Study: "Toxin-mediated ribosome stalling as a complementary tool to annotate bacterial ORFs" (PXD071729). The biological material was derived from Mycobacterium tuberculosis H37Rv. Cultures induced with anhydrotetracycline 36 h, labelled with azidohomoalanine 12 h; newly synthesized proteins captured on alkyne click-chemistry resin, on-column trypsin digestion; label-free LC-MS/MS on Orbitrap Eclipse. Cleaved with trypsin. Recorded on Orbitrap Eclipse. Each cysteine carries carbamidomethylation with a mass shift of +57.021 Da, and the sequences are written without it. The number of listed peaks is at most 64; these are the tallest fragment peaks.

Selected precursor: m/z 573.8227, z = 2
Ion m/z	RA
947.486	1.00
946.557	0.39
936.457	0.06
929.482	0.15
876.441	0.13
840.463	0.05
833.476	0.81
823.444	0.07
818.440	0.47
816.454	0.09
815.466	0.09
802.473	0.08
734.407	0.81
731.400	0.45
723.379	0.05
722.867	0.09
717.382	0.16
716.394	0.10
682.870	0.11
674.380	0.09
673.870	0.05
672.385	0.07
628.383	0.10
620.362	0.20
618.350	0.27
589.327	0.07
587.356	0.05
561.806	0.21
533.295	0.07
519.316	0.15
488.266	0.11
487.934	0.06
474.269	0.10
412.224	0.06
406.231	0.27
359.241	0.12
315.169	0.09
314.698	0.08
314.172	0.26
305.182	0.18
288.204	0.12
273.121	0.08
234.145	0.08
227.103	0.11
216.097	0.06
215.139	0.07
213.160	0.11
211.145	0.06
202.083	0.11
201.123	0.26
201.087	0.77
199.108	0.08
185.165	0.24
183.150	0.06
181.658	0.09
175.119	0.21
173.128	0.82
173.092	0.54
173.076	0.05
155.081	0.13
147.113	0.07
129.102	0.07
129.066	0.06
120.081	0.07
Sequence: AEIVNTLTASK
ID confidence: confident
Formula: C49H87N13O18 | Bonds covered: 9 of 10 | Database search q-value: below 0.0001 | Measured neutral mass: 1145.631 Da | Order not fixed by the main ion series: A1-E2
Peak labels: y8 at 833.476, y7 at 734.407, b2 at 201.087, a2 at 173.092, y9 at 946.557, y4 at 406.231, b3 at 314.172, IV-28 internal at 185.165, y6 at 620.362, y3 at 305.182, y7-17 at 717.382, y5 at 519.316, IV internal at 213.160, y7-18 at 716.394, y8-18 at 815.466, VNT internal at 315.169, y8-17 at 816.454, y2 at 234.145, TL internal at 215.139, y1-18 at 129.102, y1 at 147.113, NT internal at 216.097